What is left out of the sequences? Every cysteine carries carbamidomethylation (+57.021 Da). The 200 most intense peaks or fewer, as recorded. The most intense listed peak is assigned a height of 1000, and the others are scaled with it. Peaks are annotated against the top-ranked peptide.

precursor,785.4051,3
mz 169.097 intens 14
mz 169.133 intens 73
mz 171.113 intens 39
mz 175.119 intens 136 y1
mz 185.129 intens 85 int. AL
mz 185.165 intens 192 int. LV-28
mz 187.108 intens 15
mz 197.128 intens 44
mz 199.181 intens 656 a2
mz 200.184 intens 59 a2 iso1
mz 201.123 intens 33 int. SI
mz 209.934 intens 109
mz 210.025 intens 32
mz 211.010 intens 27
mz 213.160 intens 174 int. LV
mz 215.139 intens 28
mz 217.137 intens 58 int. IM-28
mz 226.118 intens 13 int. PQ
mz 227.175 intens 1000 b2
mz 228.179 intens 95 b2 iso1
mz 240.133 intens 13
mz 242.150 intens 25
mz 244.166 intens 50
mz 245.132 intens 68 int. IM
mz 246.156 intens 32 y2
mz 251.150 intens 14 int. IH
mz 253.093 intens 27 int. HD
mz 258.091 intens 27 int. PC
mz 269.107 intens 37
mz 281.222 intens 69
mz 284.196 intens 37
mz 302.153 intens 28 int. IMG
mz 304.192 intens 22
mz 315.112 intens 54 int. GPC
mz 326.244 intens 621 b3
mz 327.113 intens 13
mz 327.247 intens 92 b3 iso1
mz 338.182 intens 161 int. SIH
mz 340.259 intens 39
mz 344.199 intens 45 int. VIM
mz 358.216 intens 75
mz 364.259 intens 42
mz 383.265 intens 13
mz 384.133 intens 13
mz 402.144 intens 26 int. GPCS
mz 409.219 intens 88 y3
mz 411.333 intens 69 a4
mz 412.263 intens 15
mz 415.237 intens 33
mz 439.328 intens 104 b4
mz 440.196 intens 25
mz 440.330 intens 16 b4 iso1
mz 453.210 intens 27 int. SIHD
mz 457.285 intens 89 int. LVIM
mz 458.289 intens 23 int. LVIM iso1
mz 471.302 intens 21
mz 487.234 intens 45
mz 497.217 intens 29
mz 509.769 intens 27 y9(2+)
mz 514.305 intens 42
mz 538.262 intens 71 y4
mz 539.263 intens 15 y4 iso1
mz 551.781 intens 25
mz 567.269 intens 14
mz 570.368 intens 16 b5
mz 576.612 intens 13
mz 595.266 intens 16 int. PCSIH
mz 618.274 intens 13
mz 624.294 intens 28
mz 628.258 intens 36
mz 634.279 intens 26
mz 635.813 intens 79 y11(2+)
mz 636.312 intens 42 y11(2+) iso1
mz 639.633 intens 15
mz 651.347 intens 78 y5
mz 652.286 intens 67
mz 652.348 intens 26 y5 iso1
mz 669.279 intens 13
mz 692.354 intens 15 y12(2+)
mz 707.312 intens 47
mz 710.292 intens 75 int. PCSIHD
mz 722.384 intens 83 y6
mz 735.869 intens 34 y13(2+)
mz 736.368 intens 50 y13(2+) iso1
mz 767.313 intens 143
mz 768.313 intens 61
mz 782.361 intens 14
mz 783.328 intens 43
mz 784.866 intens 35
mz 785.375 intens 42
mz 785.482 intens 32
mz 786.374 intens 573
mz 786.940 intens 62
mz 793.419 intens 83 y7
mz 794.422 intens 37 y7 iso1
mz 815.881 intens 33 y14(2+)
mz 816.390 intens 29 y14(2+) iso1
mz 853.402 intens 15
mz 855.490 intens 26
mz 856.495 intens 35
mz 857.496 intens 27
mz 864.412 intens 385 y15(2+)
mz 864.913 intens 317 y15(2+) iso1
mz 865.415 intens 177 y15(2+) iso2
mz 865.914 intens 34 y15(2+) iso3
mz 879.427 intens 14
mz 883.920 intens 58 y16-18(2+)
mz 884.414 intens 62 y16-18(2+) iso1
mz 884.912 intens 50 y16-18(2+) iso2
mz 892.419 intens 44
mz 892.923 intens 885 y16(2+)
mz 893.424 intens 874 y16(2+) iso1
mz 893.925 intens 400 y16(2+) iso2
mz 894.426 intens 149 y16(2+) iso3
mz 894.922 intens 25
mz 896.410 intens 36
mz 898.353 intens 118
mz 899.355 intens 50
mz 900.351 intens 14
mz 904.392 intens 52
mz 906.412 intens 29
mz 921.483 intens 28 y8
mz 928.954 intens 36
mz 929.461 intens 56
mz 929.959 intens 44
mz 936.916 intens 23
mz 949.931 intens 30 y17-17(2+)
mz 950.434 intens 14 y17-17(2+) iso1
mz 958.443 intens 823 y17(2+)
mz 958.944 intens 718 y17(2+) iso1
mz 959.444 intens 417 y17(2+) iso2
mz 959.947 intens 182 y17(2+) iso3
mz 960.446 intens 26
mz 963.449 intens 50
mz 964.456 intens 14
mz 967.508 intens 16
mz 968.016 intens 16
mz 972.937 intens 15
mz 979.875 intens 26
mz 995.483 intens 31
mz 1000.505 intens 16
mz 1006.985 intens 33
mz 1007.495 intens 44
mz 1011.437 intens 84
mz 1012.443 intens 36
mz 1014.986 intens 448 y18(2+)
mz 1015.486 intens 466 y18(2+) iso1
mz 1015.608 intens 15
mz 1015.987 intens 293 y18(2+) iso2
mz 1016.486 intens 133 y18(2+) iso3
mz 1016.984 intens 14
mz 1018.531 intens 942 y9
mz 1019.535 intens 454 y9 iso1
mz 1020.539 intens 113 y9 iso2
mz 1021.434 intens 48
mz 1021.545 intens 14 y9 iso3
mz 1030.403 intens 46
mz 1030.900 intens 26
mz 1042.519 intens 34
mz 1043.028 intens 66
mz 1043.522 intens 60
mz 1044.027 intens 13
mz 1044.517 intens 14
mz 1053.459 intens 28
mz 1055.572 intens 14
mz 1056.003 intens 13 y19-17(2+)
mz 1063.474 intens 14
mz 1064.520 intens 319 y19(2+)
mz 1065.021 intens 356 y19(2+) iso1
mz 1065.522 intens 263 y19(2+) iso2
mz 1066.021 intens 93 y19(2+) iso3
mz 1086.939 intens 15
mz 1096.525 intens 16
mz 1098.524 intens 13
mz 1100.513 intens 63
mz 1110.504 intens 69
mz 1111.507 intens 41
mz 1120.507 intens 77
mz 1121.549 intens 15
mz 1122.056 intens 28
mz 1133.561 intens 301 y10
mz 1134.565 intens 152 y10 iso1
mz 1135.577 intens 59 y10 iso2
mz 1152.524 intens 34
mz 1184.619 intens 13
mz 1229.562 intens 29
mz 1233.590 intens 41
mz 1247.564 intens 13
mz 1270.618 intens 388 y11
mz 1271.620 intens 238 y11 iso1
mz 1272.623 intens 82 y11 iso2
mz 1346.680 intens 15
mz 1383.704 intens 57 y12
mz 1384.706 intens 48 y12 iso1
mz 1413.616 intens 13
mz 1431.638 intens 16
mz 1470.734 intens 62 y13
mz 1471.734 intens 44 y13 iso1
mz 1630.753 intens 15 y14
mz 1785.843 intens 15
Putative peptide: LLVIMGPCSIHDPQAALEYAR
How sure: 99%
Elemental formula: C104H168N28O30S2
Mass error: +0.5 ppm
Matched intensity: 79%
From protein: Phospho-2-dehydro-3-deoxyheptonate aldolase (aroG2, Q0K2A7)
Taxon: Cupriavidus necator
Precursor neutral mass: 2353.193 Da
Residues the ladder does not order: none

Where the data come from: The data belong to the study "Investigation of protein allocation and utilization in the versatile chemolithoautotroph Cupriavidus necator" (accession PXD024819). The material is from Cupriavidus necator H16. Sample conditions: strain: H16 (DSM 428); genome: GCA_000009285.2; material: whole cells; setting: chemostat steady state; medium: minimal medium, ammonium limitation (fructose carbon source); dilution rate: 0.20 per hour. The peptides come from proteins digested with trypsin. MS instrument: Q Exactive HF | fragmentation: HCD.